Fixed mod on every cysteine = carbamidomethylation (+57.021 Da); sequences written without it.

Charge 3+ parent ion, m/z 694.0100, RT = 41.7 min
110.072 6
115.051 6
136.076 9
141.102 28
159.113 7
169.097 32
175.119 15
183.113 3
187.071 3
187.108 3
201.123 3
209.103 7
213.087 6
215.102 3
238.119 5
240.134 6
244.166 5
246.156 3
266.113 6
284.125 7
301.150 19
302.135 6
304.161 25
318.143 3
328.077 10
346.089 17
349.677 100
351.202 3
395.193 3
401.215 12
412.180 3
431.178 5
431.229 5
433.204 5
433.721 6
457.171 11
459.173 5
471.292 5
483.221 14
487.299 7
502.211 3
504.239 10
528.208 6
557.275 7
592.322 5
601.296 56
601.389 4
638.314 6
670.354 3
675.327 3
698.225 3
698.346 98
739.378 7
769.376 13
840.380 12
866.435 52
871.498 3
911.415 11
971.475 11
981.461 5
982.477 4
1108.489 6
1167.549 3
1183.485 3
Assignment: GGEPAAGPYLSVDPAPPAEER (very likely, 90%)
Modified residues: none | Chemical formula: C91H138N24O32 | Mass error: +8.3 ppm | Matched intensity: 74% | Taxon: Homo sapiens | Observed mass: 2079.008 Da | Residues whose order the peaks leave open: E3-A5, G7-V12
Peak annotations:
110.072 6 ?
115.051 6 b2
136.076 9 immonium Y
141.102 28 PA-CO internal
159.113 7 SV-CO internal
169.097 32 PA internal
175.119 15 y1
183.113 3 LS-H2O internal
187.071 3 GE internal
187.108 3 SV internal
201.123 3 LS internal
209.103 7 ?
213.087 6 DP internal
215.102 3 VD internal
238.119 5 ?
240.134 6 PAA internal
244.166 5 ?
246.156 3 ?
266.113 6 GEP-H2O internal
284.125 7 GEP internal
301.150 19 y5(2+)
302.135 6 SVD internal
304.161 25 y2
318.143 3 GPY internal
328.077 10 ?
346.089 17 ?
349.677 100 y6(2+)
351.202 3 ?
395.193 3 PPAE internal
401.215 12 ?
412.180 3 b5
431.178 5 ?
431.229 5 GPYL internal
433.204 5 y3
433.721 6 y8(2+)
457.171 11 ?
459.173 5 ?
471.292 5 ?
483.221 14 b6
487.299 7 ?
502.211 3 ?
504.239 10 y4
528.208 6 ?
557.275 7 PAAGPY internal
592.322 5 ?
601.296 56 y5
601.389 4 ?
638.314 6 ?
670.354 3 ?
675.327 3 ?
698.225 3 ?
698.346 98 y6
739.378 7 ?
769.376 13 y7
840.380 12 ?
866.435 52 y8
871.498 3 ?
911.415 11 ?
971.475 11 ?
981.461 5 y9
982.477 4 ?
1108.489 6 ?
1167.549 3 ?
1183.485 3 ?

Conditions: Species: Homo sapiens. Fragmentation mode: HCD.